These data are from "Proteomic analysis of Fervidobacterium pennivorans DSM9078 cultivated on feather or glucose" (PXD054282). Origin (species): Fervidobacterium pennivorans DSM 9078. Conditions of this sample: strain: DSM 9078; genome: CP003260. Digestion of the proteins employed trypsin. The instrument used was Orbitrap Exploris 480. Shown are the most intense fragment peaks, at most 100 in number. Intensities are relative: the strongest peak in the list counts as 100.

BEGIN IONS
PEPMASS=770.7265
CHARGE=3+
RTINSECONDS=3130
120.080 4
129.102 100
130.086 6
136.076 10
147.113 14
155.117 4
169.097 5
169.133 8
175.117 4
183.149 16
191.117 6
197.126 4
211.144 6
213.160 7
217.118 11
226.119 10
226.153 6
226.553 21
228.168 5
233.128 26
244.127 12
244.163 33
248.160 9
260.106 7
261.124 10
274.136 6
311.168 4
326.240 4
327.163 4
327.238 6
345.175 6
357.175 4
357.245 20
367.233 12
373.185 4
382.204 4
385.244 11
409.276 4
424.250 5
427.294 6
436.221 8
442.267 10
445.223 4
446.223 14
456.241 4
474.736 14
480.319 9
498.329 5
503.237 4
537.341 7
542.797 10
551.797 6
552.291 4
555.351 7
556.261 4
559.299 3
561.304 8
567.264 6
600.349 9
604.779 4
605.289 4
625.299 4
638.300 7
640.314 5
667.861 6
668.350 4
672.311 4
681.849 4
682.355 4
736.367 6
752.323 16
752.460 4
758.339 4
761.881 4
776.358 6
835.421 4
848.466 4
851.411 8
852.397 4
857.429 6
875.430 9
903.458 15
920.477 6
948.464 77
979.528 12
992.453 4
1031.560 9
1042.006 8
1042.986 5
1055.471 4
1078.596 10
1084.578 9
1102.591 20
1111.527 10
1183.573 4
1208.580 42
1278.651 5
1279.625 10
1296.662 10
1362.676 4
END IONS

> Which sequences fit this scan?
KVVC[+57.0215]LSTDKAPYPVNAMGMTK (very high, 99%)

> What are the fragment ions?
y1 147.113
y2 248.160
y4 436.221
y5 567.264
y6 638.300
y8 851.411
y9 948.464
y9^2 474.736
y10 1111.527
y10^2 556.261
y11 1208.580
y12 1279.625
y12^2 640.314
y14^2 761.881
y18^2 992.453
y19^2 1042.006
b2 228.168
b3 327.238
b5 600.349
b8 903.458
b9 1031.560
b10 1102.591
b10^2 551.797
b12^2 681.849
y1-H2O 129.102
y1-NH3 130.086
b2-NH3 211.144
b3-H2O^2 155.117
b10-H2O 1084.578
b10-H2O^2 542.797
internal AMG 260.106
internal TDK 345.175
immonium Y 136.076
b12^2 isotope 682.355

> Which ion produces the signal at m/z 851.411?
At m/z 851.411: y8, corresponding to the last 8 residues (VNAMGMTK), charge 1+.